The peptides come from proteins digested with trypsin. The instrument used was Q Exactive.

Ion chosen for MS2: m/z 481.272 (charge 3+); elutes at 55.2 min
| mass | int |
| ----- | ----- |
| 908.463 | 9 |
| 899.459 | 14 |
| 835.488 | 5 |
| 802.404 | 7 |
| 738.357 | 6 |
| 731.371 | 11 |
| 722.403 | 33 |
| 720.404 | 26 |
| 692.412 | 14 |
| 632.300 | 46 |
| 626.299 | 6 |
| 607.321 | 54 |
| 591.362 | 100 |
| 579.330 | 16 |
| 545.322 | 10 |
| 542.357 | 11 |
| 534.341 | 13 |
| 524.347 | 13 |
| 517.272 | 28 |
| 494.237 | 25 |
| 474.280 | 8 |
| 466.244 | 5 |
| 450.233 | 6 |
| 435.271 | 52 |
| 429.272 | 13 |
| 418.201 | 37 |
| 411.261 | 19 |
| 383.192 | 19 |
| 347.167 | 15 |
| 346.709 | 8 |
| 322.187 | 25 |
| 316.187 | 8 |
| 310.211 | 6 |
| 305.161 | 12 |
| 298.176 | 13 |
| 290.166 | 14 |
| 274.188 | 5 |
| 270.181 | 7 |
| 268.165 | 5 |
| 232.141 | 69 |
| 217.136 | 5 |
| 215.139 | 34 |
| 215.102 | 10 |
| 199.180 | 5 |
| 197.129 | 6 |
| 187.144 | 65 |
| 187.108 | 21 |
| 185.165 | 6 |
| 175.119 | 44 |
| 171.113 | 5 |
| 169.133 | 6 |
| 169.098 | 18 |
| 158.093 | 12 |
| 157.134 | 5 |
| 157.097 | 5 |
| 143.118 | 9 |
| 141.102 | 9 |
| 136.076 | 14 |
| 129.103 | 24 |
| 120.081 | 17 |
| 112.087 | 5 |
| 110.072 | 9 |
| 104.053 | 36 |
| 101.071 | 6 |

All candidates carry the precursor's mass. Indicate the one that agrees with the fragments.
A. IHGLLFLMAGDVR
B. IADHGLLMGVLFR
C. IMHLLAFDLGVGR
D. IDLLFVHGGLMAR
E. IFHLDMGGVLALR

Answer: B, IADHGLLMGVLFR. b and y ions matched: 5 for A, 11 for B, 2 for C, 1 for D and 1 for E.

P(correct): 0.99
Identified fragments: {"591.36": "y5", "607.32": "b6", "435.27": "y3", "175.12": "y1", "104.05": "immonium M", "722.40": "y6", "720.40": "b7", "322.19": "y2", "494.24": "b5", "129.10": "internal-GV-CO", "120.08": "immonium F", "579.33": "a6", "692.41": "a7", "534.34": "y4", "305.16": "y2-NH3", "158.09": "y1-NH3", "110.07": "immonium H", "908.46": "b9", "143.12": "internal-GL-CO", "270.18": "internal-GVL", "835.49": "y7", "112.09": "immonium R-NH3", "171.11": "internal-GL", "157.13": "a2", "157.10": "internal-GV", "466.24": "a5"}